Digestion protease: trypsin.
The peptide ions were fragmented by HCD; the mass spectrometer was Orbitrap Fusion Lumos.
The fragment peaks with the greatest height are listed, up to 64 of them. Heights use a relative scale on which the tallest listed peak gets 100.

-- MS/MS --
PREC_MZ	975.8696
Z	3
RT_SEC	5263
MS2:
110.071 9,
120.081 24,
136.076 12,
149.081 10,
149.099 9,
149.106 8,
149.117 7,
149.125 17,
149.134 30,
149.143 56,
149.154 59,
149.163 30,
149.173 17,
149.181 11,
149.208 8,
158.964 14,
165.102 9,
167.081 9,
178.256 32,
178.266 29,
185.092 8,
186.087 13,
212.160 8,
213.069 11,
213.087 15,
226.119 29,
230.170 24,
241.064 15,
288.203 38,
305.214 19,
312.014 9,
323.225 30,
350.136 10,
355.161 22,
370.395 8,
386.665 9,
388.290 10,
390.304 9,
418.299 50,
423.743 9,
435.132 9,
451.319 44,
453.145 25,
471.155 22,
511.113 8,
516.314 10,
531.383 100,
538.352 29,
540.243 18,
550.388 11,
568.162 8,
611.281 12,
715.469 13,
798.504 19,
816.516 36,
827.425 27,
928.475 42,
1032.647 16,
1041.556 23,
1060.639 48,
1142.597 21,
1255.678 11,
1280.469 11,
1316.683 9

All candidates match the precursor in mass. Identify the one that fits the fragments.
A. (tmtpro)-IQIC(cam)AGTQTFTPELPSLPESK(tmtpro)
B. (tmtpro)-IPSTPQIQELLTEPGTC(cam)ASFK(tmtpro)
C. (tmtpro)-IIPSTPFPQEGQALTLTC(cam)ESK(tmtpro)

(tmtpro)-IIPSTPFPQEGQALTLTC(cam)ESK(tmtpro), listed as C.

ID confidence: confident
Explained peaks:
imm(F) 120.08
cleaved tag 305.21
int. PQE 355.16
a1 390.30
b1 418.30
y1 451.32
b2 531.38
y2 538.35
int. PQEGQ 540.24
int. PQEGQA 611.28
b4 715.47
b5-H2O 798.50
b5 816.52
y4 827.43
y5 928.48
a7 1032.65
y6 1041.56
b7 1060.64
y7 1142.60